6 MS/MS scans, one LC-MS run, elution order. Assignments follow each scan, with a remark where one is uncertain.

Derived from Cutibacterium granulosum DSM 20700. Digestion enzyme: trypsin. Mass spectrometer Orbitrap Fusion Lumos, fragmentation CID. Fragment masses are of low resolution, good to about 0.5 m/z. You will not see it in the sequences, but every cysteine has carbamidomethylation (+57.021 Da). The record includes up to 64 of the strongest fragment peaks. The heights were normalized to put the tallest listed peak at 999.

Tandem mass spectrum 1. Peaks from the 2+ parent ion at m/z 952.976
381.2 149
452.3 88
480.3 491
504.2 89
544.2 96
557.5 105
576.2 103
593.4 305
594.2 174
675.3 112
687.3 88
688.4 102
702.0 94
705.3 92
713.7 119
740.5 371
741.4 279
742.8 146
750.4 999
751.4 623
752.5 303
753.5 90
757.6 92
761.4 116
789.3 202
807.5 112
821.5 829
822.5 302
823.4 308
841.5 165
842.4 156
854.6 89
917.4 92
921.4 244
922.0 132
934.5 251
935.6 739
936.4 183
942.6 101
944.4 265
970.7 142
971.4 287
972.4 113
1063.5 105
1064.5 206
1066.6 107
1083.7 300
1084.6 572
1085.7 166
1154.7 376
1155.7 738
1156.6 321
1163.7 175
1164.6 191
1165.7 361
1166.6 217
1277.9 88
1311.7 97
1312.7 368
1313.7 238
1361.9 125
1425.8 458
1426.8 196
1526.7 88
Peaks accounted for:
750.4 → y6
821.5 → y7 +A
934.5 → y8 +I
1063.5 → y9 +E
1164.6 → y10 +T
1311.7 → y11 +F
381.2 → b4
480.3 → b5 +V
593.4 → b6 +L
740.5 → b7 +F
841.5 → b8 +T
970.7 → b9 +E
1083.7 → b10 +I
1154.7 → b11 +A
452.3 → a5
942.6 → a9
751.4 → y6 M+1
822.5 → y7 M+1
Putative IDs:
  GVSHVLFTEIAPMM(ox)AER isolated at M+1, low
  GVSHVLFTEIAPM(ox)MAER isolated at M+1, low
The fragments leave the site open.
Taxon: Cutibacterium granulosum

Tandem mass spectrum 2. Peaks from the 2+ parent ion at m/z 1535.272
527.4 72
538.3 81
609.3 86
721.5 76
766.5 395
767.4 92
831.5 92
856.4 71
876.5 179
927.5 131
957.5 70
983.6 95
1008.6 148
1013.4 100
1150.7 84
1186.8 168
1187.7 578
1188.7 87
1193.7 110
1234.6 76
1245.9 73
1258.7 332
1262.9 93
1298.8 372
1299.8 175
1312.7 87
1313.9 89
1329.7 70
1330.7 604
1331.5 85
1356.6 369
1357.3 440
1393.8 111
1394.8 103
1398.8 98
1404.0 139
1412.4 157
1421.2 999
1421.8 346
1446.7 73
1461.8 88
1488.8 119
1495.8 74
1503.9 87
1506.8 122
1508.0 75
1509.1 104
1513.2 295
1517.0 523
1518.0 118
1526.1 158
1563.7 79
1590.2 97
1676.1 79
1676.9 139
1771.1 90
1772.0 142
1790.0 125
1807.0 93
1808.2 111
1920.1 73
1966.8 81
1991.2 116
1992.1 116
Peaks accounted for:
876.5 → y8
1013.4 → y9 +H
1298.8 → y12 +PST
1461.8 → y13 +Y
1676.1 → y15 +IT
1807.0 → y16 +M
1920.1 → y17 +I
1991.2 → y18 +A
1356.6 → y24²⁺
1421.2 → y25²⁺ +E
766.5 → b6
1262.9 → b11
1393.8 → b12 +M
1506.8 → b13 +I
1771.1 → b15 +TY
1790.0 → y16-NH3
1245.9 → b11-NH3
1488.8 → b13-H2O
1234.6 → a11
1526.1 → precursor-H2O²⁺
767.4 → b6 M+1
1299.8 → y12 M+1
1394.8 → b12 M+1
1992.1 → y18 M+1
Putative IDs:
  IDEHRDQLAAIMITYPSTHGVYEPGVR isolated at M+1, fairly high
Chemical formula: C135H210N38O42S
Share of listed intensity explained: 40%
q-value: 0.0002

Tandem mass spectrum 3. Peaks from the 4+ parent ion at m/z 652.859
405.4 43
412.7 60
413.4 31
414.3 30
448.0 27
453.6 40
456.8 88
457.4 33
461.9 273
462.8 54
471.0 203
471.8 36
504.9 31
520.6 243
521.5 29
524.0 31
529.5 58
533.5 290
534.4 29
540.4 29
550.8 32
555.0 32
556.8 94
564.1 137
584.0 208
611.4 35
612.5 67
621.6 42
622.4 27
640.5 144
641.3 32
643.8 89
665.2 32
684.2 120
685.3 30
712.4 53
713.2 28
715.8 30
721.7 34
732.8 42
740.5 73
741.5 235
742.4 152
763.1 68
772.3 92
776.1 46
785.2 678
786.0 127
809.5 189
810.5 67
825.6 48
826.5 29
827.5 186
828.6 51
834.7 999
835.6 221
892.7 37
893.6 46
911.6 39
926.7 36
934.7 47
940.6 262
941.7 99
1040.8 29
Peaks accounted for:
529.5 → y5
533.5 → y11²⁺
584.0 → y12²⁺ +T
640.5 → y13²⁺ +L
741.5 → y15²⁺ +DS
785.2 → y16²⁺ +S
834.7 → y17²⁺ +V
556.8 → y17³⁺
934.7 → y19²⁺ +SI
540.4 → b5
611.4 → b6 +A
740.5 → b7 +E
827.5 → b8 +S
940.6 → b9 +I
471.0 → b9²⁺
520.6 → b10²⁺ +V
564.1 → b11²⁺ +S
772.3 → b15²⁺
809.5 → b8-H2O
684.2 → y14²⁺ or y21-H2O³⁺
828.6 → b8 M+1
941.7 → b9 M+1
Putative IDs:
  KLINAAESIVSDSLTGLASAHPGSIR isolated at M+1, high
Chemical formula: C112H191N33O38
Share of listed intensity explained: 66%
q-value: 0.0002
Taxon: Cutibacterium granulosum

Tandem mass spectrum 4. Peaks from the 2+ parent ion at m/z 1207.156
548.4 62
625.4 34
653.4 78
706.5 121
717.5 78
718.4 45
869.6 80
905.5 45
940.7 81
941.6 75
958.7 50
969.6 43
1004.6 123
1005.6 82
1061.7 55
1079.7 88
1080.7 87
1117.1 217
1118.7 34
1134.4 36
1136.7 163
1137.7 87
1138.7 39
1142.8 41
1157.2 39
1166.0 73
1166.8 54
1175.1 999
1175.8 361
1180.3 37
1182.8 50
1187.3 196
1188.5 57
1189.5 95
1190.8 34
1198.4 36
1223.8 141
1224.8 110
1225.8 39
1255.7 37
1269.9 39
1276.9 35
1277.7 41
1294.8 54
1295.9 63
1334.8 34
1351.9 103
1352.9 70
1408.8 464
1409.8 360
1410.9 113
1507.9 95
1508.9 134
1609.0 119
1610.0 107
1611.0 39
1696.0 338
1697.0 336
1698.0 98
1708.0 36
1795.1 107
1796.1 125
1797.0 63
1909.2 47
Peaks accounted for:
548.4 → y4
706.5 → y6 +GT
869.6 → y7 +Y
1079.7 → y9 +PL
1136.7 → y10 +G
1223.8 → y11 +S
1294.8 → y12 +A
1351.9 → y13 +G
1408.8 → y14 +G
1507.9 → y15 +V
1609.0 → y16 +T
1696.0 → y17 +S
1795.1 → y18 +V
1142.8 → y23²⁺
717.5 → b7
905.5 → b9 +ST
1004.6 → b10 +V
1277.7 → y12-NH3
1334.8 → y13-NH3
718.4 → b7 M+1
1005.6 → b10 M+1
1137.7 → y10 M+1
1224.8 → y11 M+1
1352.9 → y13 M+1
1409.8 → y14 M+1
1610.0 → y16 M+1
1697.0 → y17 M+1
1796.1 → y18 M+1
Putative IDs:
  KAGM(ox)TLVSTVGGASGPLYGTLFLR isolated at M+1, high
Chemical formula: C108H178N28O32S
Share of listed intensity explained: 50%
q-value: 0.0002

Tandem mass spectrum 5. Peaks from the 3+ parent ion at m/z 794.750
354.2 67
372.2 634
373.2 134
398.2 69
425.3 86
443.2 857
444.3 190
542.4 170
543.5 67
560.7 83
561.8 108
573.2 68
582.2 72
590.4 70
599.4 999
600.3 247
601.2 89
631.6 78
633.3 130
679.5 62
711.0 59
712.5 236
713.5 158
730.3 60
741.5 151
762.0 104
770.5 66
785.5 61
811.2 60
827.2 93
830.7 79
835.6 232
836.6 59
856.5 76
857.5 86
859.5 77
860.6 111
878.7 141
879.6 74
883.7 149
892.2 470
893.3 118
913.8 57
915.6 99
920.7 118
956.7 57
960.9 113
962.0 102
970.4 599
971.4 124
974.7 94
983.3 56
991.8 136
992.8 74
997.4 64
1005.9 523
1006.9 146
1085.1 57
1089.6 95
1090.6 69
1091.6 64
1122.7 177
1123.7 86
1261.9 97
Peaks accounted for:
372.2 → y4
443.2 → y5 +A
542.4 → y6 +V
599.4 → y7 +G
712.5 → y8 +L
859.5 → y9 +F
730.3 → b6
892.2 → b15²⁺
970.4 → b17²⁺ +GV
1005.9 → b18²⁺ +A
354.2 → y4-H2O
425.3 → y5-H2O
883.7 → b15-H2O²⁺
827.2 → y16²⁺ or b14-H2O²⁺
1089.6 → y11 or b9-H2O
373.2 → y4 M+1
444.3 → y5 M+1
543.5 → y6 M+1
600.3 → y7 M+1
Putative IDs:
  SLYLRPVMFAN(deam)DDFLGVAPAGK, low
  SLYLRPVMFANDDFLGVAPAGK isolated at M+1, very low
The 1 Da shift has two readings: isotope or deamidation.

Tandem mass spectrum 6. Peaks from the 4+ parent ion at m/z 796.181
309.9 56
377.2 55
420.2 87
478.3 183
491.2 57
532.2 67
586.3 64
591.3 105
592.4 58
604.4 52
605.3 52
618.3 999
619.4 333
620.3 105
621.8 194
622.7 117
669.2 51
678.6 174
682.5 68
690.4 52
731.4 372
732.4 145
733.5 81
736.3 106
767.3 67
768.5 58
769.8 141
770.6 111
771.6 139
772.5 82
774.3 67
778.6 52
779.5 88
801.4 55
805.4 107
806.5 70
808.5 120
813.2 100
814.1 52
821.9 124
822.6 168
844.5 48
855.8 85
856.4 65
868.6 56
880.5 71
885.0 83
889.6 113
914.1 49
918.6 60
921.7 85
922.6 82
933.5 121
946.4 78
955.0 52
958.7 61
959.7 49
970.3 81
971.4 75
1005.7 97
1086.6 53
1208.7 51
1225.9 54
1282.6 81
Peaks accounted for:
618.3 → y5
309.9 → y5²⁺
731.4 → y6 +L
844.5 → y7 +I
769.8 → y14²⁺
855.8 → y16²⁺ +AT
970.3 → y18²⁺ +ID
1005.7 → y19²⁺ +A
921.7 → y26³⁺
586.3 → b10²⁺
621.8 → b11²⁺ +A
678.6 → b12²⁺ +I
771.6 → b14²⁺ +DA
821.9 → b15²⁺ +T
1282.6 → b24²⁺
813.2 → b15-H2O²⁺
619.4 → y5 M+1
732.4 → y6 M+1
Putative IDs:
  MWTRPSLSVLAIDATPVAEAINILPSVCR isolated at M+1, fairly high
Chemical formula: C141H234N38O41S2
Share of listed intensity explained: 48%
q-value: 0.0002